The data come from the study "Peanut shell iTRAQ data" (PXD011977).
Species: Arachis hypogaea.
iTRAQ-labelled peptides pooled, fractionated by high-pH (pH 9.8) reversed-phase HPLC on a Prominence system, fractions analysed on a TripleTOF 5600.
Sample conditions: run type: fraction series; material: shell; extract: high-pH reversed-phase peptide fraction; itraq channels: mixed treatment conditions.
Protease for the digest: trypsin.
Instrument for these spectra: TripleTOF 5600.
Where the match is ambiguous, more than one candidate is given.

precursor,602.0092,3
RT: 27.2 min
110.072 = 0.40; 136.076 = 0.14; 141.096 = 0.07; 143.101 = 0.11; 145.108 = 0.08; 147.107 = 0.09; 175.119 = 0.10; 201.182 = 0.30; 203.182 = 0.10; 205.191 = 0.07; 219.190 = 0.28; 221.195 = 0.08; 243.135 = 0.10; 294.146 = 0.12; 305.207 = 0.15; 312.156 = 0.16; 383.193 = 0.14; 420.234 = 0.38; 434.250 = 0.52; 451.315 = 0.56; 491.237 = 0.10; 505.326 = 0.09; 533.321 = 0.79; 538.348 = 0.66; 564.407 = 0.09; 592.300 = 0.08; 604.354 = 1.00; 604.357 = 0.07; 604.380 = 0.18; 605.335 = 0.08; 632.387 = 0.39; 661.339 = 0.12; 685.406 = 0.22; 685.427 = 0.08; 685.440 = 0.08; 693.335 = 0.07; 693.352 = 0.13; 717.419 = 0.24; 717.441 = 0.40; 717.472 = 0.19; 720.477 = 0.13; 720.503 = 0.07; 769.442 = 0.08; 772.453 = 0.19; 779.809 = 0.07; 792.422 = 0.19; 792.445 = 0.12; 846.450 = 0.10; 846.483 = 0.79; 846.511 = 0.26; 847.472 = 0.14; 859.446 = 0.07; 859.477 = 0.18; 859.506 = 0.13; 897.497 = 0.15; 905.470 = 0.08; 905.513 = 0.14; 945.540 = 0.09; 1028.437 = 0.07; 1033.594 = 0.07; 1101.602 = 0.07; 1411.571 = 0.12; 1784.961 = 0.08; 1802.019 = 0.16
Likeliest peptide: (itraq8)-EVALEVSSFSK(itraq8)
Confidence in the match: very likely, 95%
Alternative assignments: none
Chemical formula: C67[13C]14H134N18[15N]2O25
Mass error: -10.1 ppm
Matched intensity: 35%
Bonds covered: 9 of 10
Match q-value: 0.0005
Order not shown by the fragments: S8-F9
Peak identities: b_1+ = 434.250, y_1+ = 451.315, a_2+ = 505.326, b_2+ = 533.321, y_2+ = 538.348, b_3+ = 604.357, b_4+ = 717.441, y_4+ = 772.453, b_5+ = 846.483, y_5+ = 859.477, b_8-H2O+ = 1101.602